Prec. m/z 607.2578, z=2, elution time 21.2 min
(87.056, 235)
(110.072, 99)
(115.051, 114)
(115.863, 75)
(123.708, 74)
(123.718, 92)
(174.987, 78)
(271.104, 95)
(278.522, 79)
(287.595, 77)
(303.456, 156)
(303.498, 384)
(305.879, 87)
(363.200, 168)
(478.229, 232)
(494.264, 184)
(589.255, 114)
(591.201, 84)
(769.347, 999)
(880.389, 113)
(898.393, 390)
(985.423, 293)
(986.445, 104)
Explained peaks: y3 +TSR = 363.20; y4 +D = 478.23; y6 +YQ = 769.35; y7 +E = 898.39; y8 +S = 985.42; b2 +GG = 115.05; y5-NH3 = 589.26; y7-H2O = 880.39; b6-NH3 = 591.20; a2 = 87.06
Best hit: GGNSEYQDTSR
Reliability: 99%
Other possibilities: none found
PTMs: none
Calculated mass: 1212.5007 Da
Error: +0.3 ppm
Bonds covered: 6 of 10
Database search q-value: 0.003
Measured neutral mass: 1212.501 Da
Specificity: one end was not made by the enzyme

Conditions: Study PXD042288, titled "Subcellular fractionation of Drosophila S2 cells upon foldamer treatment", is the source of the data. The biological source of the sample is Drosophila melanogaster. Sample conditions: material: cultured cells; medium: Schneider's Drosophila medium; time: 48 h. The enzyme used for digestion was trypsin. Instrument: Q Exactive HF, HCD.